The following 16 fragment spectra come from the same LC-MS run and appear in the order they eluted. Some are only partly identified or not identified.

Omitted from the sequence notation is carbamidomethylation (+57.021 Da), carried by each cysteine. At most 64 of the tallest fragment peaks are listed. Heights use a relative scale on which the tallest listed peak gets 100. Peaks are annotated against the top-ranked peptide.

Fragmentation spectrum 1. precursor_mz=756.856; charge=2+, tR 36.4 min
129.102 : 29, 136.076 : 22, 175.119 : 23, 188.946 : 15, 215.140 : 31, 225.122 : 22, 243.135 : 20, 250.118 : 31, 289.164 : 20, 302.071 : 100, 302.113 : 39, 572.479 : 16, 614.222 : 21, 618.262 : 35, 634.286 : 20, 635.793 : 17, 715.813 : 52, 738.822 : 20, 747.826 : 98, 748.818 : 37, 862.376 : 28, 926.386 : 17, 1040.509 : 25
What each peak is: -
Suggested sequence: no reliable match

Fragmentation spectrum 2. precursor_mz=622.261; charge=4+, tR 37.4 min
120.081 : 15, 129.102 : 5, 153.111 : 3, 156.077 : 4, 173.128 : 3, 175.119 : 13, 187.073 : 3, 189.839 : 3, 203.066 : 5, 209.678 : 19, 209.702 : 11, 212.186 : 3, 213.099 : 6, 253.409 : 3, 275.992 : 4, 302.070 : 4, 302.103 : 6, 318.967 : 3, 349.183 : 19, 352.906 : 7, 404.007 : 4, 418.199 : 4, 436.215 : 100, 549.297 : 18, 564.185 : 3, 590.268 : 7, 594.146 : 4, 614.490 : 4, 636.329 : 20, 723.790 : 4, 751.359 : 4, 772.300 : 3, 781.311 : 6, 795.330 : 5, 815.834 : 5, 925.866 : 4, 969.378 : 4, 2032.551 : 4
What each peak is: 175.119 y1 +R, 349.183 y3 +SS, 436.215 y4 +S, 549.297 y5 +L, 636.329 y6 +S, 751.359 y7 +D, 723.790 b12++, 781.311 b13++ +D, 925.866 b16++ +SSD, 969.378 b17++ +S, 418.199 y4-H2O, 772.300 b13-H2O++, 815.834 b14-H2O++, 203.066 internal-SD
Suggested sequence: ESM(ox)EHPRPYSESDSSDSLSSSR (prob. 90%)

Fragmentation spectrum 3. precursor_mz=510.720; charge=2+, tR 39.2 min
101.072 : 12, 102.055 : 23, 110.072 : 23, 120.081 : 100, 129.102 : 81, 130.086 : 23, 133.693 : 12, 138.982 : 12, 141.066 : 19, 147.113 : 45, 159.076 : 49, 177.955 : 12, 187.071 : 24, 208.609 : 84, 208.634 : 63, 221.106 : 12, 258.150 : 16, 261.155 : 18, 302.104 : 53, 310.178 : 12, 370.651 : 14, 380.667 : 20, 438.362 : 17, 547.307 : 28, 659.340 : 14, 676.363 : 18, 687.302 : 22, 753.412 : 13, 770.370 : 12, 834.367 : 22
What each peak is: 147.113 y1 +K, 310.178 y2 +Y, 687.302 y5 +TM(ox)E, 834.367 y6 +F, 187.071 b2 +GE, 129.102 y1-H2O, 130.086 y1-NH3, 770.370 y6-CH4SO, 159.076 a2, 102.055 immonium E, 120.081 immonium F
Suggested sequence: GEFTM(ox)EYK (prob. 99%)

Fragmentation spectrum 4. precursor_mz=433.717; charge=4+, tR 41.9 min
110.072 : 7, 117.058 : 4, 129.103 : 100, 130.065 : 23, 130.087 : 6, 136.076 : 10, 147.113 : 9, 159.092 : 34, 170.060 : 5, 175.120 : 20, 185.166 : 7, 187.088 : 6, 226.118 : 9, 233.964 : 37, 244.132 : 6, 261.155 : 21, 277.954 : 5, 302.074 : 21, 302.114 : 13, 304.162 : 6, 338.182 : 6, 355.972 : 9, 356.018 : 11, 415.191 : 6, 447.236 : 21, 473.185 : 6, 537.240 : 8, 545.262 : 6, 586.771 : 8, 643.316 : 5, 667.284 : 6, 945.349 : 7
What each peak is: 147.113 y1 +K, 261.155 y2 +N, 447.236 y3 +W, 338.182 y5++ +DL, 545.262 y8++ +REE, 643.316 b5, 586.771 b9++, 129.103 y1-H2O, 130.087 y1-NH3, 244.132 y2-NH3, 415.191 internal-REE, 110.072 immonium H, 136.076 immonium Y, 159.092 immonium W
Suggested sequence: VKYDHREEDLWNK (prob. 95%)

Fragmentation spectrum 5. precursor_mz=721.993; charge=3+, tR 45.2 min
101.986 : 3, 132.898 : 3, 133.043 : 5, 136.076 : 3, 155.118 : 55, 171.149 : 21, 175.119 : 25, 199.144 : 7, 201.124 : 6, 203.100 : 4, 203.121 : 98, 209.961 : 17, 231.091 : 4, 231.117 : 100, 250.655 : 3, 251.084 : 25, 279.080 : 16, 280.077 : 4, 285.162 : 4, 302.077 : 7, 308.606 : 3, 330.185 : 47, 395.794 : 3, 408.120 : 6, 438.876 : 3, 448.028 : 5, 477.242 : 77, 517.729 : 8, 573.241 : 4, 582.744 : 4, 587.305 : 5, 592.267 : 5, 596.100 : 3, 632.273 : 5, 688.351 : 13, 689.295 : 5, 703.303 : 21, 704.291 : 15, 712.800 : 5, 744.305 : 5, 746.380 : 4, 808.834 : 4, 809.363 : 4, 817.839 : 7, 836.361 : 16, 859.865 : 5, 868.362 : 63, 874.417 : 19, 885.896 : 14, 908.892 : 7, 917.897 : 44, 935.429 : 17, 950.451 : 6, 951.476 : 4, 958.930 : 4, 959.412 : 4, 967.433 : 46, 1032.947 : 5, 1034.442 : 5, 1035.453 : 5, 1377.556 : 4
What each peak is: 175.119 y1 +R, 1377.556 y12, 689.295 y12++, 817.839 y14++ +EQ, 868.362 y15++ +T, 917.897 y16++ +V, 967.433 y17++ +V, 1032.947 y18++ +M, 231.117 b2 +VM, 330.185 b3 +V, 744.305 y13-H2O++, 808.834 y14-H2O++, 836.361 y15-CH4SO++, 885.896 y16-CH4SO++, 908.892 y16-H2O++, 935.429 y17-CH4SO++, 203.121 a2, 171.149 internal-VV-CO, 199.144 internal-VV, 201.124 internal-VT
Suggested sequence: VMVVTEQDSDHNGSTLM(ox)ER (prob. 90%)

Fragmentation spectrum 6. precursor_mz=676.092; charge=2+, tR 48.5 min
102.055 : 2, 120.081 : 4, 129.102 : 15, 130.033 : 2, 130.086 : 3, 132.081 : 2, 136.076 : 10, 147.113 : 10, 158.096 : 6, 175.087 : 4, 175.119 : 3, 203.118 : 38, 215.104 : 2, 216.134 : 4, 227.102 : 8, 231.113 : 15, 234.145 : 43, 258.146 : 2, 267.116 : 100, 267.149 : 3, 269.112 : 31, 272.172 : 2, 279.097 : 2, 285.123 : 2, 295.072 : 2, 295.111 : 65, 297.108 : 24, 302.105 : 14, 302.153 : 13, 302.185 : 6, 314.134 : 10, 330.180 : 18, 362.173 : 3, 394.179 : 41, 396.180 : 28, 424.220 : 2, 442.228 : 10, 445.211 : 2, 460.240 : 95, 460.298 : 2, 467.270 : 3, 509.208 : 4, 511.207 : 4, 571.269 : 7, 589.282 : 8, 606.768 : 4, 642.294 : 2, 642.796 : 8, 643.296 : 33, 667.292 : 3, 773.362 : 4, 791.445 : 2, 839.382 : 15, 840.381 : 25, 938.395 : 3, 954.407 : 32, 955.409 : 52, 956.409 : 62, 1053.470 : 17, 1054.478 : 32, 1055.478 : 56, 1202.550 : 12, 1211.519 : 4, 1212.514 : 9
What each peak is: -
Suggested sequence: unidentified

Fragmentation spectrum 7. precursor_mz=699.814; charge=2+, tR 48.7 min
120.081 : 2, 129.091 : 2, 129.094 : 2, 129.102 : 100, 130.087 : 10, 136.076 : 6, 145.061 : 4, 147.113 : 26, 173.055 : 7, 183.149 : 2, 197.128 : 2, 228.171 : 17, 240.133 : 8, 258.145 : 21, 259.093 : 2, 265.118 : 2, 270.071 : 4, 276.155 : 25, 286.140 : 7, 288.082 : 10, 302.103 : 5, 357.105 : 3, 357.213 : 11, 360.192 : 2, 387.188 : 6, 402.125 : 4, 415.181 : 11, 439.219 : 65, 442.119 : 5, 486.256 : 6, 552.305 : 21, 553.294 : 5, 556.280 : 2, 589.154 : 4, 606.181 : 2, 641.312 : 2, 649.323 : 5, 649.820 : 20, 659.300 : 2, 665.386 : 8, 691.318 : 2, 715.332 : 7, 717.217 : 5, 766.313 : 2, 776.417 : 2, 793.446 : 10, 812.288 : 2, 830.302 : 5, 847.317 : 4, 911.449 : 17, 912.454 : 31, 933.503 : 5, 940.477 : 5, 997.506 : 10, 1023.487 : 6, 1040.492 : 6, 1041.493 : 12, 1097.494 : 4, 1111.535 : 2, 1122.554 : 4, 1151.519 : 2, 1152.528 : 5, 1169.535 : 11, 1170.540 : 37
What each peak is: 147.113 y1 +K, 276.155 y2 +E, 439.219 y3 +Y, 552.305 y4 +I, 665.386 y5 +L, 793.446 y6 +Q, 940.477 y7 +M(ox), 997.506 y8 +G, 1111.535 y9 +N, 556.280 y9++, 173.055 b2 +DG, 288.082 b3 +D, 402.125 b4 +N, 606.181 b6 +GM(ox), 847.317 b8 +QL, 129.102 y1-H2O, 130.087 y1-NH3, 258.145 y2-H2O, 776.417 y6-NH3, 933.503 y8-CH4SO, 270.071 b3-H2O, 442.119 b5-NH3, 589.154 b6-NH3, 717.217 b7-NH3, 830.302 b8-NH3, 145.061 a2, 136.076 immonium Y
Suggested sequence: DGDNGM(ox)QLIYEK (prob. 99%)
Another precursor seems to contribute: VKEEPVYFEEK (2+, m/z 698.85): 228.171 b2, 357.213 b3, 486.256 b4, 715.332 y5, 911.449 y7, 1040.492 y8, 1169.535 y9

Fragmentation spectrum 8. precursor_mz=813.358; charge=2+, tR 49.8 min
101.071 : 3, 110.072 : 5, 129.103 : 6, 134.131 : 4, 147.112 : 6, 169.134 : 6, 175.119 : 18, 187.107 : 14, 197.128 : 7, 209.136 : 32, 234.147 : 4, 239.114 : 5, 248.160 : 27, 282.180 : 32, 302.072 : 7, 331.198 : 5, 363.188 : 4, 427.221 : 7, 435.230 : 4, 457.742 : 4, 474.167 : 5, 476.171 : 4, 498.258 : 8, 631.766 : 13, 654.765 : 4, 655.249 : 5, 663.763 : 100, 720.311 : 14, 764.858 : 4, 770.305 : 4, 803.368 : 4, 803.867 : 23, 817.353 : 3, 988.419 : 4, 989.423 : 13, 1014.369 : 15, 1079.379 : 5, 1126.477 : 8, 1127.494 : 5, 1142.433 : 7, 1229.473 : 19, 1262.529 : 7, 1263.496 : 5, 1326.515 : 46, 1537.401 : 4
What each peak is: 147.112 y1 +K, 248.160 y2 +T, 363.188 y3 +D, 770.305 y6 +MM(ox)E, 1014.369 y8 +DE, 1142.433 y9 +Q, 1229.473 y10 +S, 1326.515 y11 +P, 663.763 y11++, 720.311 y12++ +L, 187.107 b2 +VS, 129.103 y1-H2O, 631.766 y11-CH4SO++, 655.249 y11-NH3++, 282.180 b3-H2O, 101.071 immonium Q
Suggested sequence: VSLPSQDEMM(ox)EDTK (prob. 50%) or VSLPSQDEM(ox)MEDTK (prob. 50%)

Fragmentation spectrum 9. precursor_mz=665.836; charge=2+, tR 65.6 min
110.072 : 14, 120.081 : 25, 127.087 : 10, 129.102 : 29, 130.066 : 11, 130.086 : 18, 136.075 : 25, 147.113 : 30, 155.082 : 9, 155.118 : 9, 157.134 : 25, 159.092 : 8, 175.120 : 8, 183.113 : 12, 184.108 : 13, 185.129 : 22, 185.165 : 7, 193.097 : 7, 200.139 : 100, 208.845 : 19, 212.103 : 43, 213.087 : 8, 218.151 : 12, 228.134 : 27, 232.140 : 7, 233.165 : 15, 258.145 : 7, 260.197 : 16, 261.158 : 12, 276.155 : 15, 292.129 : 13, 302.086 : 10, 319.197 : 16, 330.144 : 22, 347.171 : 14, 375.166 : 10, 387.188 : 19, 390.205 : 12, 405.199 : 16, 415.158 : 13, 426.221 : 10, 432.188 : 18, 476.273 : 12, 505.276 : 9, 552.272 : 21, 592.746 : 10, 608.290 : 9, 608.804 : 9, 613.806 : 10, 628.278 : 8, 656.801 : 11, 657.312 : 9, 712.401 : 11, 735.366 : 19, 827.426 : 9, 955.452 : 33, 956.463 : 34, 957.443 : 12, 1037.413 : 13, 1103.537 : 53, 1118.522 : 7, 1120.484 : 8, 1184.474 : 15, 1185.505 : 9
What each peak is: 147.113 y1 +K, 260.197 y2 +L, 476.273 y4 +SE, 712.401 y6 +HV, 827.426 y7 +D, 956.463 y8 +E, 1103.537 y9 +F, 552.272 y9++, 228.134 b2 +NI, 129.102 y1-H2O, 130.086 y1-NH3, 200.139 a2, 390.205 internal-IFE, 110.072 immonium H, 120.081 immonium F
Suggested sequence: NIFEDHVSELK (prob. 99%)

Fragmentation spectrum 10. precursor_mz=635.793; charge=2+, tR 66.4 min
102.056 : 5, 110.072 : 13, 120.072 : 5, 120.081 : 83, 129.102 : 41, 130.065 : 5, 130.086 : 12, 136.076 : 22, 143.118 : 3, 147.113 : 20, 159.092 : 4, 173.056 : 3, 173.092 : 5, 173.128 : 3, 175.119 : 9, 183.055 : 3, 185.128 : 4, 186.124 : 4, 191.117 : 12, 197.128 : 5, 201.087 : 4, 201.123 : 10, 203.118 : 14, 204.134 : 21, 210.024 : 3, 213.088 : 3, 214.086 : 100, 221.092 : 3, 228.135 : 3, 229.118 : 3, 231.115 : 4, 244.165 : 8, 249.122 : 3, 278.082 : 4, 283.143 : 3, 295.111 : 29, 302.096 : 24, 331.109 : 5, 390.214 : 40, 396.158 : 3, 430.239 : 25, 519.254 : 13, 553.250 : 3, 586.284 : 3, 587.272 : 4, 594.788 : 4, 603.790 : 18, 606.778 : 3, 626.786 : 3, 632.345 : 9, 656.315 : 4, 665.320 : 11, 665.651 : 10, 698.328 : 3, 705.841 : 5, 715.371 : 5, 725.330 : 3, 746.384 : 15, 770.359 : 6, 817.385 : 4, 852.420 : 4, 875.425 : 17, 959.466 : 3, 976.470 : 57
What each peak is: 147.113 y1 +K, 204.134 y2 +G, 390.214 y3 +W, 519.254 y4 +E, 632.345 y5 +L, 746.384 y6 +N, 875.425 y7 +E, 976.470 y8 +T, 295.111 b2 +FM(ox), 396.158 b3 +T, 129.102 y1-H2O, 130.086 y1-NH3, 186.124 y2-H2O, 553.250 y9-H2O++, 231.115 b2-CH4SO, 603.790 precursor-CH4SO++, 626.786 precursor-H2O++, 228.135 internal-NL, 102.056 immonium E, 120.081 immonium F, 159.092 immonium W
Suggested sequence: FM(ox)TENLEWGK (prob. 99%)

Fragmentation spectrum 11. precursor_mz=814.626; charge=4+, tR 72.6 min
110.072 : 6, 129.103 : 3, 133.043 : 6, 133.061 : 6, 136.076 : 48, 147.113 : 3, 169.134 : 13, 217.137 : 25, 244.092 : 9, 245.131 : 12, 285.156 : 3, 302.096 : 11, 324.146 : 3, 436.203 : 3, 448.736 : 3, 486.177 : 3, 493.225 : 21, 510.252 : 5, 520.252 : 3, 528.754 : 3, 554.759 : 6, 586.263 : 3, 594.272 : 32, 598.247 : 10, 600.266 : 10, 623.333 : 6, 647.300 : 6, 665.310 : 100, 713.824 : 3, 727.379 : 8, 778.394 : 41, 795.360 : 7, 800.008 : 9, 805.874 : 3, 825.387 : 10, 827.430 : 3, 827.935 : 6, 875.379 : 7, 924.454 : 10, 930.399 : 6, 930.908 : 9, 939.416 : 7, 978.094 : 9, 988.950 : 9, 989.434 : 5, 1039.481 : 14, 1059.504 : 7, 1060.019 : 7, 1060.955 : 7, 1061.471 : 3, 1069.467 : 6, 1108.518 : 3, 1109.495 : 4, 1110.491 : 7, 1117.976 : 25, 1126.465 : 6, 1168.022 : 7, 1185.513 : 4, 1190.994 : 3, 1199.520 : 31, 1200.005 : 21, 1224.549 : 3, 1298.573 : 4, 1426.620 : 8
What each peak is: -
Suggested sequence: no reliable match

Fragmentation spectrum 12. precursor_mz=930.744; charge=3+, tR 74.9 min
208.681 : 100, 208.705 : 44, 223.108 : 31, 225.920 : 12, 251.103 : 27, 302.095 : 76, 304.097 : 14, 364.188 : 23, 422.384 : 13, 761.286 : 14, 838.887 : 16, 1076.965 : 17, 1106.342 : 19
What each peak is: 838.887 y15++, 1076.965 y19++, 251.103 b2 +SY, 364.188 b3 +L, 223.108 a2
Suggested sequence: SYLCNIM(ox)DTPGHVNFSDEM(ox)TASLR (prob. 60%)

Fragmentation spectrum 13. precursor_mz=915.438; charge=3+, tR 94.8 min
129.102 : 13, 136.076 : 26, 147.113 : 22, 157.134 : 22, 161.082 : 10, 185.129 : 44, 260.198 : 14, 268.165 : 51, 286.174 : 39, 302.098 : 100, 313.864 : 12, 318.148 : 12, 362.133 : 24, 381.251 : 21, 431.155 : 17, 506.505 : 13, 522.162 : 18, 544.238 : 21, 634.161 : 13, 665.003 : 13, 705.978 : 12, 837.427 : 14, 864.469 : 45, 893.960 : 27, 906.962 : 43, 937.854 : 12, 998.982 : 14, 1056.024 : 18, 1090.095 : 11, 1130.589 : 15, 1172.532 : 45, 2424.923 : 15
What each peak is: -
Suggested sequence: no peptide assigned

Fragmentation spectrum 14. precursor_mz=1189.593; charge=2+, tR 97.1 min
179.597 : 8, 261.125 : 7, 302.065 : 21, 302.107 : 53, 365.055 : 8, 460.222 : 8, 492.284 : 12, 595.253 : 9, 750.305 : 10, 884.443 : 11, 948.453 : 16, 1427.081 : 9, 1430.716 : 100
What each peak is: 492.284 y4, 1430.716 y13, 261.125 b2 +IM(ox), 750.305 b6, 948.453 b8 +VV, 460.222 internal-NM(ox)VV
Suggested sequence: IM(ox)LDNM(ox)VVPLENGDVDVTMLK (prob. 60%)

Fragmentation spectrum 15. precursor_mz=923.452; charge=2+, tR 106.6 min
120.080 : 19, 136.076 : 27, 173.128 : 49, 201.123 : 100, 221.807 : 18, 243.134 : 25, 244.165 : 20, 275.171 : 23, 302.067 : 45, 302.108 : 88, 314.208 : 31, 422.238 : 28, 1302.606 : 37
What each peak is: 275.171 y2 +QK, 422.238 y3 +F, 1302.606 y11, 201.123 b2 +SI, 314.208 b3 +I, 173.128 a2, 243.134 internal-IE, 120.080 immonium F
Suggested sequence: SIIETGELEAM(ox)SFFQK (prob. 90%)

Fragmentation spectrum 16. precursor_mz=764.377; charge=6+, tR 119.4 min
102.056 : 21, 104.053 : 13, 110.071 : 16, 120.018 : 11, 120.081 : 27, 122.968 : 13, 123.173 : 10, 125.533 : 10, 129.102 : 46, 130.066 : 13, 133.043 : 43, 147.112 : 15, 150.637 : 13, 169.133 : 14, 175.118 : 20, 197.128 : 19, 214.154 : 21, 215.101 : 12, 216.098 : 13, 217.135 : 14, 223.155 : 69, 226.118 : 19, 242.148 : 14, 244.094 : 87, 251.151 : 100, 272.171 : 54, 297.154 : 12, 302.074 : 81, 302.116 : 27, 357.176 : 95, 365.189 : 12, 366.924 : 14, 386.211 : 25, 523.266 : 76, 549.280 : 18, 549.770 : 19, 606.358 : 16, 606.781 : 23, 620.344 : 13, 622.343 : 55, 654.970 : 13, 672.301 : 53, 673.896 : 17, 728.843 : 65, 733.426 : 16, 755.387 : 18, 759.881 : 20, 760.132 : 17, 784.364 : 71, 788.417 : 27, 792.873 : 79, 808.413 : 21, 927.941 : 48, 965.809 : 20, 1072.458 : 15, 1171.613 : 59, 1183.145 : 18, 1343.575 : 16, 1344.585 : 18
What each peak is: -
Suggested sequence: no peptide assigned

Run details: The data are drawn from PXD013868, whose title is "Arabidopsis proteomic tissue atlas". organism=Arabidopsis thaliana. Protein cleavage by trypsin. Fragmentation: HCD; instrument: Q Exactive HF.